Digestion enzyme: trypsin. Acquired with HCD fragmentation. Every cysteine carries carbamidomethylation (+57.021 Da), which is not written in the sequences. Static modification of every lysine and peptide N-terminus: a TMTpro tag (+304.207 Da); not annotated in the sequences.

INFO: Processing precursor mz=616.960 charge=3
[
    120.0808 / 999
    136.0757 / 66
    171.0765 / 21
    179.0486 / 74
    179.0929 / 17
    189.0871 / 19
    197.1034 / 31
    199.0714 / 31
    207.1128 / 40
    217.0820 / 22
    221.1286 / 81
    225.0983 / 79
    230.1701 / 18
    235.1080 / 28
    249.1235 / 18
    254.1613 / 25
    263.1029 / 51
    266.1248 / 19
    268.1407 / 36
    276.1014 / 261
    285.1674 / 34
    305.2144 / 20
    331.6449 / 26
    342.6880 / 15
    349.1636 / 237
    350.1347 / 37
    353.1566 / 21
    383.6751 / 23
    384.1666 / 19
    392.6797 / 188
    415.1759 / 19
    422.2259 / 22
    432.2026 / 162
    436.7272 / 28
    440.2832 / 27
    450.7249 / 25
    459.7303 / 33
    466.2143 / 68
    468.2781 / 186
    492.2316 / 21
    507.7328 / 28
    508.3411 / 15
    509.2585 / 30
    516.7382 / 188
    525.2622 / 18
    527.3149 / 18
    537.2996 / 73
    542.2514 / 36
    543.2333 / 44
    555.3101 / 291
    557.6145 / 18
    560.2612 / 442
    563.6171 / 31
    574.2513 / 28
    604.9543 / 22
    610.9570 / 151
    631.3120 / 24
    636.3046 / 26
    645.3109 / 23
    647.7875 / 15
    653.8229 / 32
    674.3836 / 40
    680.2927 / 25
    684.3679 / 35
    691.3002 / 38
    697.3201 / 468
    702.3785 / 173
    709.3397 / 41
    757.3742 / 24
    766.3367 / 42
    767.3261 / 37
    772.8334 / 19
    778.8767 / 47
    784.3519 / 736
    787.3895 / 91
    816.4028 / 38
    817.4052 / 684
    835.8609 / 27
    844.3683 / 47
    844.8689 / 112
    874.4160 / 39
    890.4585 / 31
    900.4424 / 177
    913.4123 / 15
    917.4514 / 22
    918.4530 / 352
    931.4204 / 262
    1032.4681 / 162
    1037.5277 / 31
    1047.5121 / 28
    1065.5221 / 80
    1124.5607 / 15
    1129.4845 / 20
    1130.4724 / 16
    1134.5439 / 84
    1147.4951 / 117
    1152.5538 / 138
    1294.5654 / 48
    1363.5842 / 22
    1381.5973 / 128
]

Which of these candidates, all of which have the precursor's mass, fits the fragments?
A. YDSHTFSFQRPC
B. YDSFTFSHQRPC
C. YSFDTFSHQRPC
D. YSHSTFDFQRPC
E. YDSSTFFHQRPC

Option C. Ion types: b and y; matched: 10 for A, 22 for B, 28 for C, 13 for D and 14 for E.

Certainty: very high
Peak annotations: 120.0808 -> imm. F, 784.3519 -> y6, 817.4052 -> b4, 697.3201 -> y5, 560.2612 -> y4, 918.4530 -> b5, 555.3101 -> b2, 931.4204 -> y7, 276.1014 -> y2, 349.1636 -> y5²⁺, 516.7382 -> y8²⁺, 392.6797 -> y6²⁺, 468.2781 -> b1, 900.4424 -> b5-H2O, 702.3785 -> b3, 432.2026 -> y3, 1032.4681 -> y8, 610.9570 -> parent-H2O³⁺, 1152.5538 -> b7, 1381.5973 -> y11, 1147.4951 -> y9, 787.3895 -> b10²⁺, 1134.5439 -> b7-H2O, 221.1286 -> internal TF-CO, 1065.5221 -> b6, 225.0983 -> internal SH, 179.0486 -> y1, 537.2996 -> b2-H2O, 466.2143 -> y7²⁺, 136.0757 -> imm. Y, 263.1029 -> internal FD, 1294.5654 -> y10, 778.8767 -> b10-NH3²⁺, 543.2333 -> y4-NH3, 766.3367 -> y6-H2O, 709.3397 -> b9²⁺, 207.1128 -> internal SF-CO, 674.3836 -> a3, 691.3002 -> y11²⁺, 350.1347 -> internal SFD, 767.3261 -> y6-NH3, 542.2514 -> y4-H2O, 684.3679 -> b3-H2O, 285.1674 -> internal QR, 1037.5277 -> a6, 199.0714 -> internal DT-H2O, 890.4585 -> a5, 197.1034 -> internal SH-CO, 509.2585 -> internal SHQR, 507.7328 -> y8-H2O²⁺, 1047.5121 -> b6-H2O, 235.1080 -> internal SF, 574.2513 -> y9²⁺, 440.2832 -> a1, 636.3046 -> b8-H2O²⁺, 254.1613 -> internal RP, 680.2927 -> y5-NH3, 383.6751 -> y6-H2O²⁺, 645.3109 -> b8²⁺, 422.2259 -> internal HQR, 1363.5842 -> y11-H2O, 217.0820 -> internal DT, 353.1566 -> internal SHQ, 1129.4845 -> y9-H2O, 305.2144 -> intact tag, 266.1248 -> internal HQ, 189.0871 -> internal DT-CO, 384.1666 -> y6-NH3²⁺, 415.1759 -> y3-NH3, 527.3149 -> a2, 249.1235 -> internal TF, 1130.4724 -> y9-NH3, 647.7875 -> y10²⁺, 1124.5607 -> a7, 913.4123 -> y7-H2O